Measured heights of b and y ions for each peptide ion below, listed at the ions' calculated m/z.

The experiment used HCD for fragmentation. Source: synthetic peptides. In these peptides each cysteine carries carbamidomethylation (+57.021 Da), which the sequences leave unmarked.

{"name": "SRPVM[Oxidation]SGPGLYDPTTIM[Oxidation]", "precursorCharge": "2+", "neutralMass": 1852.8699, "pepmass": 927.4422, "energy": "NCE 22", "mz": [166.053, 244.140, 279.137, 380.185, 578.285, 674.329, 693.312, 731.350, 788.377, 844.919, 1161.572, 1276.599], "int": [597, 301, 793, 212, 999, 148, 372, 158, 142, 169, 272, 500], "ion": ["y1", "b2", "y2", "y3", "y5", "b6", "y6", "b7", "b15++", "b16++", "b11", "b12"]}

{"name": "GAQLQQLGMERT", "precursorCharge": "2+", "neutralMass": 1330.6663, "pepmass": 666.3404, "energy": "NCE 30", "mz": [120.066, 129.066, 257.124, 276.167, 370.208, 405.209, 481.740, 498.267, 536.250, 593.271, 602.311, 626.326, 706.355, 739.410, 796.431, 834.414, 962.472, 1075.556, 1203.615], "int": [23, 261, 920, 152, 395, 151, 19, 126, 161, 999, 30, 69, 550, 66, 16, 713, 730, 449, 22], "ion": ["y1", "b2", "b3", "y2", "b4", "y3", "y8++", "b5", "y4", "y5", "y10++", "b6", "y6", "b7", "b8", "y7", "y8", "y9", "y10"]}

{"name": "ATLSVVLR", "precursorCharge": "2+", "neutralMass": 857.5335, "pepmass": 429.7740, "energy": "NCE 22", "mz": [173.092, 175.119, 288.203, 343.732, 373.208, 387.271, 394.255, 472.277, 486.340, 573.372, 686.456, 787.504], "int": [385, 44, 68, 330, 117, 277, 99, 32, 317, 999, 747, 30], "ion": ["b2", "y1", "y2", "y6++", "b4", "y3", "y7++", "b5", "y4", "y5", "y6", "y7"]}

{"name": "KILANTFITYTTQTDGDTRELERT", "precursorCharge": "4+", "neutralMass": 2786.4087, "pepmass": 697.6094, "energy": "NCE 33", "mz": [120.066, 452.746, 538.770, 596.284, 641.398, 646.807, 710.837, 761.361, 788.466, 811.884, 893.416, 901.551, 943.940, 1002.598], "int": [317, 980, 590, 394, 323, 692, 537, 999, 383, 668, 768, 201, 545, 234], "ion": ["y1", "y7++", "y9++", "y10++", "b6", "y11++", "y12++", "y13++", "b7", "y14++", "y15++", "b8", "y16++", "b9"]}

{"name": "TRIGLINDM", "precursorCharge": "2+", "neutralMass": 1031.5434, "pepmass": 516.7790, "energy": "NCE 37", "mz": [150.058, 258.156, 265.085, 271.176, 371.240, 379.128, 428.262, 442.253, 541.346, 654.430, 768.473, 883.500], "int": [418, 160, 278, 12, 47, 30, 171, 16, 999, 450, 379, 405], "ion": ["y1", "b2", "y2", "b5++", "b3", "y3", "b4", "b8++", "b5", "b6", "b7", "b8"]}

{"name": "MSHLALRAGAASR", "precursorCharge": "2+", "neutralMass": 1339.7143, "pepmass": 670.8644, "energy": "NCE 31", "mz": [175.119, 356.139, 461.247, 469.223, 532.284, 540.260, 561.828, 653.344, 809.445, 1008.541, 1166.610], "int": [999, 681, 149, 447, 485, 232, 171, 754, 266, 184, 439], "ion": ["y1", "b3", "y5", "b4", "y6", "b5", "y11++", "b6", "b7", "b10", "b12"]}

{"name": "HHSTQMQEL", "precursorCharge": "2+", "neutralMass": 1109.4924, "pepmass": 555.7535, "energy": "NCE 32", "mz": [132.102, 275.125, 296.135, 361.656, 362.157, 425.685, 463.205, 490.206, 591.263, 722.304, 850.362, 979.405], "int": [368, 674, 367, 268, 174, 156, 171, 97, 999, 732, 399, 137], "ion": ["y1", "b2", "b5++", "b6++", "b3", "b7++", "b4", "b8++", "b5", "b6", "b7", "b8"]}

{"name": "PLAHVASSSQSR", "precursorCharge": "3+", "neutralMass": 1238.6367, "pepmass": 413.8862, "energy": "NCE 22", "mz": [210.124, 211.144, 259.658, 262.151, 295.176, 338.692, 382.208, 390.210, 419.240, 477.242, 515.257, 564.274, 571.799, 589.346, 651.306, 722.343, 821.411], "int": [138, 75, 692, 86, 999, 333, 87, 246, 676, 426, 430, 450, 452, 92, 981, 541, 76], "ion": ["b4++", "b2", "b5++", "y2", "b6++", "b7++", "b8++", "y3", "b4", "y4", "y10++", "y5", "y11++", "b6", "y6", "y7", "y8"]}

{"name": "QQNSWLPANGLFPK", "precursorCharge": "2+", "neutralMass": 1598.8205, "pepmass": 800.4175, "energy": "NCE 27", "mz": [147.113, 244.166, 257.124, 371.167, 391.234, 422.240, 458.199, 561.340, 644.279, 675.382, 746.420, 757.363, 843.472, 956.556, 1142.636, 1229.668, 1343.711, 1356.670], "int": [28, 193, 108, 36, 83, 14, 34, 35, 34, 39, 26, 62, 999, 328, 141, 89, 135, 12], "ion": ["y1", "y2", "b2", "b3", "y3", "y8++", "b4", "y5", "b5", "y6", "y7", "b6", "y8", "y9", "y10", "y11", "y12", "b12"]}

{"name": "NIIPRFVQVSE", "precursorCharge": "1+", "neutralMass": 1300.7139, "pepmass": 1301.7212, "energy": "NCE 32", "mz": [228.134, 341.218, 594.372, 961.510, 1067.636, 1074.594, 1154.668], "int": [474, 293, 445, 999, 181, 185, 317], "ion": ["b2", "b3", "b5", "y8", "b9", "y9", "b10"]}

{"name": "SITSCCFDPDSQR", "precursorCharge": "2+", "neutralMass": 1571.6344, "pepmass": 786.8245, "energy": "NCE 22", "mz": [175.119, 201.123, 302.171, 303.178, 389.203, 390.210, 505.237, 512.711, 549.234, 592.727, 602.289, 636.243, 686.766, 709.264, 717.316, 743.308, 856.333, 864.385, 971.360, 1024.415, 1183.439, 1184.446, 1270.471, 1271.478, 1372.526, 1398.530], "int": [65, 177, 142, 50, 29, 97, 24, 7, 46, 220, 735, 176, 999, 47, 355, 19, 54, 247, 270, 345, 34, 235, 16, 279, 201, 32], "ion": ["y1", "b2", "b3", "y2", "b4", "y3", "y4", "y8++", "b5", "y9++", "y5", "y10++", "y11++", "b6", "y6", "y12++", "b7", "y7", "b8", "y8", "b10", "y9", "b11", "y10", "y11", "b12"]}

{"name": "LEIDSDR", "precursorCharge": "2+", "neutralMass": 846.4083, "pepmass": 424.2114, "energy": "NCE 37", "mz": [175.119, 243.134, 303.148, 377.178, 492.205, 605.289, 734.332], "int": [999, 207, 61, 492, 340, 507, 270], "ion": ["y1", "b2", "y5++", "y3", "y4", "y5", "y6"]}

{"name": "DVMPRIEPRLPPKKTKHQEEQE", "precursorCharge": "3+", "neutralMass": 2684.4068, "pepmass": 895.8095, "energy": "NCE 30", "mz": [148.060, 215.103, 276.119, 547.792, 604.334, 662.263, 799.322, 829.482, 841.424, 874.476, 923.003, 944.053, 1012.583, 1076.612, 1141.134, 1205.655], "int": [78, 107, 51, 272, 122, 64, 183, 111, 999, 69, 679, 336, 161, 76, 97, 117], "ion": ["y1", "b2", "y2", "b9++", "b10++", "y5", "y6", "b14++", "b7", "y14++", "y15++", "b16++", "b17++", "b18++", "b19++", "b20++"]}

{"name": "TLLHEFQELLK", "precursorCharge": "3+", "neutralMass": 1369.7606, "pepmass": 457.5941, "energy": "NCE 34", "mz": [147.113, 187.144, 215.139, 260.197, 373.281, 502.324, 522.280, 578.822, 777.451, 906.493], "int": [442, 999, 253, 183, 128, 121, 678, 180, 212, 353], "ion": ["y1", "y3++", "b2", "y2", "y3", "y4", "y8++", "y9++", "y6", "y7"]}